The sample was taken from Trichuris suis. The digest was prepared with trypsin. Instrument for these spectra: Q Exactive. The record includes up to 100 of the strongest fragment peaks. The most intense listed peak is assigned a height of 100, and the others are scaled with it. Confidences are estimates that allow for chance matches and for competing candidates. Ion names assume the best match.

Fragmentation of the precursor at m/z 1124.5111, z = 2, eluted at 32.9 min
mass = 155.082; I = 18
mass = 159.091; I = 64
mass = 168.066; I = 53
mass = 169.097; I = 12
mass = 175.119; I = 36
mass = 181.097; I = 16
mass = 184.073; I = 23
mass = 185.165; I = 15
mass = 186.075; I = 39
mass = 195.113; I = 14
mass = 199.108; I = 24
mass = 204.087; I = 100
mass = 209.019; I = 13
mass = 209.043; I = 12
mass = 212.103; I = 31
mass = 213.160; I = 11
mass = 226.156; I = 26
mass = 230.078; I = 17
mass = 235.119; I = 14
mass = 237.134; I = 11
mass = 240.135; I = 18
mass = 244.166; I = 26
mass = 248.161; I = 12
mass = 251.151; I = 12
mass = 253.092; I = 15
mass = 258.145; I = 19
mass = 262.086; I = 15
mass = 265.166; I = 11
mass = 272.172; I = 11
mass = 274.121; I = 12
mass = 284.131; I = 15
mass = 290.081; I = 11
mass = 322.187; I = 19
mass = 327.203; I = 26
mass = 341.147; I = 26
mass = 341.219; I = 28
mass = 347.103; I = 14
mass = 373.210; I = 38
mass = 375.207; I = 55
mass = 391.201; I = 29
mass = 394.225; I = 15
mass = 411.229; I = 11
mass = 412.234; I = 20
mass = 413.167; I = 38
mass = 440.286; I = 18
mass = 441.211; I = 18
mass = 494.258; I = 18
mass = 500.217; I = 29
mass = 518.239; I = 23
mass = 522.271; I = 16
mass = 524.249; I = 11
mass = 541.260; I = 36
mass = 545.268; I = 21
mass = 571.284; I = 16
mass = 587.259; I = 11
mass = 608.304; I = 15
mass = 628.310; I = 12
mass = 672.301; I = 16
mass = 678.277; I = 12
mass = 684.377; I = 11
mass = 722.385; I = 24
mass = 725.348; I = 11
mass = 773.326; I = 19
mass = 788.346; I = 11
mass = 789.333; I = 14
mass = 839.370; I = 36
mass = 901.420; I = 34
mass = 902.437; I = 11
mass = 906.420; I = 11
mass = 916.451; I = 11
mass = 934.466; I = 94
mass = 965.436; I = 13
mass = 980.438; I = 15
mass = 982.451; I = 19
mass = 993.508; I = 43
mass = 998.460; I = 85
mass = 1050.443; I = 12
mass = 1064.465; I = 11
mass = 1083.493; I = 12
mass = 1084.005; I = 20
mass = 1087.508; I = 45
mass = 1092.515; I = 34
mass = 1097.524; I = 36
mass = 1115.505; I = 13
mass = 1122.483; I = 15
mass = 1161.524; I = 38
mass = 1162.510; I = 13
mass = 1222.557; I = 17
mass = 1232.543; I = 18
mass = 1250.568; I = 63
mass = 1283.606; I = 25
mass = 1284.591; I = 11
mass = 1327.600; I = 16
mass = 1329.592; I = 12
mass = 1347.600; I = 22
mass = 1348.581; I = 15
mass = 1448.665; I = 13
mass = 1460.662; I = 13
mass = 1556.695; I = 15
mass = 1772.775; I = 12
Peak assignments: 159.091 is imm(W), 226.156 is b2, 248.161 is y2, 394.225 is b3-H2O, 411.229 is y3, 412.234 is b3, 441.211 is internal PTQN, 494.258 is y4-CH4SO, 500.217 is internal PWTD, 608.304 is y5-CH4SO, 628.310 is b5, 672.301 is y5, 773.326 is internal PWTDC(+57.02)L, 788.346 is b6, 901.420 is b7, 934.466 is y8-CH4SO, 980.438 is y8-H2O, 998.460 is y8, 1087.508 is b8, 1092.515 is precursor-CH4SO^2, 1097.524 is y9-CH4SO, 1115.505 is precursor-H2O^2, 1161.524 is y9, 1232.543 is b9-H2O, 1250.568 is b9, 1283.606 is y10-CH4SO, 1329.592 is b10-H2O, 1347.600 is b10, 1448.665 is b11, 1460.662 is y11
Leading candidate: KPWTDC(+57.02)LWYPTQNM(+15.99)YTK, probability 0.99
Mods: carbamidomethylation on C6 and oxidation on M14
Calculated monoisotopic mass: 2247.0129 Da
Neutral mass: 2247.008 Da
Cleavage: one end was not made by the enzyme
Residues whose order the peaks leave open: K1-P2, T4-D5, N13-M14, T16-K17